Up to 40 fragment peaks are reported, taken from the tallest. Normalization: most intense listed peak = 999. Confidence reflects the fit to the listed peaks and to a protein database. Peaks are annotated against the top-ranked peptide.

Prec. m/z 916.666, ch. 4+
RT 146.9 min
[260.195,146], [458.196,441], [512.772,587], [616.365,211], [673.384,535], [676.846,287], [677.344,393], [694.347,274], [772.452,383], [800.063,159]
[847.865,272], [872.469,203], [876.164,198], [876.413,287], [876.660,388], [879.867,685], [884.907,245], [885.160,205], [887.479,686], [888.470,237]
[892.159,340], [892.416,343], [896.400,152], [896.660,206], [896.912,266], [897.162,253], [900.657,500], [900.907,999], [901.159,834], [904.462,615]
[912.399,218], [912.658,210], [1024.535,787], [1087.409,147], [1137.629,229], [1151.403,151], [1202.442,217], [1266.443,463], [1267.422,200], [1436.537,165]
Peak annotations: 260.195 y2, 616.365 y6, 673.384 y7, 772.452 y8, 887.479 y9, 1024.535 y10, 512.772 y10++, 1137.629 y11, 904.462 y17++, 800.063 y22+++, 458.196 b4, 1266.443 b12, 1202.442 b12-CH4SO, 879.867 b17-H3PO4++, 892.159 p-H3PO4++++, 900.657 p-CH4SO++++, 912.399 p-NH3++++, 892.416 p-H3PO4++++ iso1, 900.907 p-CH4SO++++ iso1, 901.159 p-CH4SO++++ iso2, 912.658 p-NH3++++ iso1
Possible peptides:
- RGEDAGM[Oxidation]SSEDDGLPRS[Phospho]PPEM[Oxidation]SLLHDVGPGTTIK, 90%
Mods: oxidation on M7, phosphorylation on S17 and oxidation on M21 | Molecular formula: C147H240N43O60PS2 | Monoisotopic mass: 3662.6230 Da

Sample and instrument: Species listed for the study: Macaca mulatta and Rattus norvegicus. The study develops an antibody-free, single-shot LC-MS/MS method to profile phosphorylation across the whole heat-stable tau protein, first in young versus aged rat frontal cortex and then in rhesus macaque prefrontal cortex. Macaques of different ages, young (<18 years) and aged (>18 years), including an aged animal with known low tau phosphorylation, were analysed. Each sample was run as total lysate and after TiO2 phosphopeptide enrichment, using either DTT or TCEP reduction. Conditions of this sample: material: dorsolateral prefrontal cortex; time: 15.5 years of age; age group: young; extract: heat-stable fraction, TiO2 phosphopeptide enrichment. Digestion protease: trypsin. The instrument in this experiment was Q Exactive.